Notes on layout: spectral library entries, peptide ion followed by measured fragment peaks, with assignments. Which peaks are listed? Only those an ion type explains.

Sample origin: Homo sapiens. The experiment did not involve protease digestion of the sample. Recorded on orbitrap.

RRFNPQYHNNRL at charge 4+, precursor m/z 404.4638
120.081 <72> (immonium F)
132.102 <11> (y1)
136.076 <358> (immonium Y)
157.109 <47> (b2++)
516.290 <346> (y4)
521.268 <12> (y8++)
557.298 <15> (b4-NH3)
653.346 <31> (y5)
799.430 <381> (b6)
816.410 <13> (y6)
934.500 <394> (a7)
962.495 <318> (b7)
1071.560 <242> (a8)
1099.548 <23> (b8)
1614.835 <999> (prec)
Confidence: 99%

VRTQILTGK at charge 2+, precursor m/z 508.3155
72.082 <466> (immonium V)
74.061 <21> (immonium T)
84.045 <11> (immonium Q-NH3)
84.082 <65> (immonium K-NH3)
86.097 <141> (immonium L/I)
101.072 <18> (immonium Q)
129.103 <95> (y1-H2O)
130.087 <12> (y1-NH3)
147.113 <59> (y1)
186.124 <65> (y2-H2O)
201.124 <36> (y4-NH3++)
204.135 <103> (y2)
305.182 <86> (y3)
406.754 <14> (b7++)
418.266 <22> (y4)
485.284 <29> (b4)
570.375 <12> (a5)
598.367 <84> (b5)
683.457 <52> (a6)
711.452 <117> (b6)
794.494 <10> (b7-H2O)
812.501 <82> (b7)
869.523 <53> (b8)
1015.630 <999> (prec)
Confidence: 98%

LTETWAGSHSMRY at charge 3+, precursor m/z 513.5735
110.072 <50> (immonium H)
129.066 <27> (int(AG))
136.076 <98> (immonium Y)
159.092 <280> (immonium W)
182.082 <40> (y1)
187.145 <305> (a2)
197.129 <99> (b2-H2O)
203.103 <84> (int(TE-CO))
213.088 <45> (int(TE-H2O))
215.140 <150> (b2)
231.098 <105> (int(TE))
260.140 <88> (int(TW-CO))
288.135 <72> (int(TW))
314.134 <18> (int(TET-H2O))
332.146 <47> (int(TET))
445.702 <13> (y8-H2O++)
469.224 <29> (y3)
556.256 <139> (y4)
693.315 <166> (y5)
780.346 <86> (y6)
837.370 <946> (y7)
908.407 <999> (y8)
1077.460 <189> (y9-NH3)
1094.485 <599> (y9)
1177.521 <88> (y10-H2O)
1195.530 <473> (y10)
1306.567 <226> (y11-H2O)
1324.581 <154> (y11)
1407.611 <41> (y12-H2O)
1425.625 <219> (y12)
Confidence: 99%

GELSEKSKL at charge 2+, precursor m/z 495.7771
84.045 <66> (immonium E-H2O)
84.081 <136> (immonium K-NH3)
86.097 <999> (immonium L/I)
102.055 <59> (immonium E)
132.102 <224> (y1)
159.077 <312> (a2)
173.129 <25> (int(LS-CO))
187.071 <457> (b2)
201.124 <89> (int(LS))
216.134 <48> (int(KS))
240.134 <53> (int(EK-H2O))
243.134 <25> (int(EL))
258.144 <24> (int(EK))
260.197 <48> (y2)
300.155 <72> (b3)
337.197 <49> (y6-H2O++)
344.229 <50> (int(KSK))
345.176 <37> (int(SEK))
347.227 <56> (y3)
369.178 <21> (b4-H2O)
432.208 <45> (int(SEKS))
473.271 <43> (int(EKSK))
475.324 <105> (y4)
486.777 <83> (prec-H2O++)
487.265 <71> (prec-NH3++)
586.358 <21> (y5-H2O)
604.366 <127> (y5)
673.388 <134> (y6-H2O)
691.399 <670> (y6)
731.356 <46> (b7)
786.472 <104> (y7-H2O)
804.482 <759> (y7)
859.454 <30> (b8)
915.512 <111> (y8-H2O)
Confidence: 99%